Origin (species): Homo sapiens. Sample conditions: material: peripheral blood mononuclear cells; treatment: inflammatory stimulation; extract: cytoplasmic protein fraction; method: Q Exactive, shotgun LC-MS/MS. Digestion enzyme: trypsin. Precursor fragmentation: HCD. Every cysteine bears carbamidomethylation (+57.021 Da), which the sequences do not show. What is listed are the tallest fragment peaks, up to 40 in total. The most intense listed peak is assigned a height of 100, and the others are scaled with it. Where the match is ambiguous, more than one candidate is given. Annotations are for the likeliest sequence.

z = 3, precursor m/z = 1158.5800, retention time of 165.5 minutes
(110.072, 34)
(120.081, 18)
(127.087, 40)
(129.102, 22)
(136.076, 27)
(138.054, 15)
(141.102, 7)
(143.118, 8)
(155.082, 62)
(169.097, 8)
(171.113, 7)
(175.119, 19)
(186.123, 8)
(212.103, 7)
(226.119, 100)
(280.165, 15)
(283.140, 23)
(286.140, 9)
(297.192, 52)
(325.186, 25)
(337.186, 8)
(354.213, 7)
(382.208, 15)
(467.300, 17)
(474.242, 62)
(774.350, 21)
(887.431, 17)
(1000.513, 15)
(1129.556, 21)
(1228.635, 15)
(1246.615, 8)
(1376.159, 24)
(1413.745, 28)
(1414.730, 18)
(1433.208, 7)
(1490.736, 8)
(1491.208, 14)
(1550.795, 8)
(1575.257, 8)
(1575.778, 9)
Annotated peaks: 110.072 is immonium H, 120.081 is immonium F, 127.087 is a2, 136.076 is immonium Y, 141.102 is int(PA-CO), 143.118 is int(AV-CO), 155.082 is b2, 169.097 is int(PA), 171.113 is int(AV), 175.119 is y1, 186.123 is int(GK), 226.119 is b3, 286.140 is int(GID), 297.192 is a4, 325.186 is b4, 354.213 is a5, 382.208 is b5, 474.242 is y4, 774.350 is y7, 887.431 is y8, 1000.513 is y9, 1129.556 is y10, 1228.635 is y11, 1246.615 is y22^2+, 1376.159 is y25^2+, 1413.745 is y13, 1550.795 is y14, 1575.257 is y29^2+
Peptide: GPAVGIDLGTTYSCVGVFQ(deam)HGKVEIIANDQGNR (leaning) or GPAVGIDLGTTYSCVGVFQHGKVEIIANDQGNR via the M+1 peak (doubtful)
The 1 Da shift has two readings: isotope or deamidation.